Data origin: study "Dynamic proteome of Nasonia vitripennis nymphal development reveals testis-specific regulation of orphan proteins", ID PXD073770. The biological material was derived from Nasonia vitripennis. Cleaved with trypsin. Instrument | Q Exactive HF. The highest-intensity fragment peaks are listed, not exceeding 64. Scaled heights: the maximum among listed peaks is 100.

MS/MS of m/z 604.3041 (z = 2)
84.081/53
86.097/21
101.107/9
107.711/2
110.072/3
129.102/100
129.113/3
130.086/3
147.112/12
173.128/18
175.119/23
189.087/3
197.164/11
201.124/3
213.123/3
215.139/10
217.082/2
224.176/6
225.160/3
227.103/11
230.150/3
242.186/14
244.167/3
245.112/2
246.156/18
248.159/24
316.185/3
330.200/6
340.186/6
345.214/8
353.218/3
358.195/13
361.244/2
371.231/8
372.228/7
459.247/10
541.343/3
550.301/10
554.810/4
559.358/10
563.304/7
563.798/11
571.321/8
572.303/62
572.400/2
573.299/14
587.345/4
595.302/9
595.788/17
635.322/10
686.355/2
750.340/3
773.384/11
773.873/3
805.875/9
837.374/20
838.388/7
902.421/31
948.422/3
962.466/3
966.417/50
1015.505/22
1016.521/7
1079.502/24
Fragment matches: y1 +R (175.12); y2 +A (246.16); y5 +LM(+15.99)E (635.32); y6 +D (750.34); y7 +S (837.37); y8 +E (966.42); y9 +L (1079.50); b2 +KL (242.19); b3 +E (371.23); y5-CH4SO (571.32); y8-CH4SO (902.42); y9-CH4SO (1015.51); b2-H2O (224.18); b2-NH3 (225.16); b3-H2O (353.22); a1 (101.11); precursor-CH4SO 2+ (572.30); precursor-H2O 2+ (595.30); precursor-NH3 2+ (595.79); imm. K-NH3 (84.08); imm. L/I (86.10); imm. R (129.11)
Hits:
1. KLESDLM(+15.99)EAR: high
Modifications: oxidation on M7
Error: +1.8 ppm
Intensity explained: 53%
Bonds covered: 7 of 9
Residues whose order the peaks leave open: L6-E8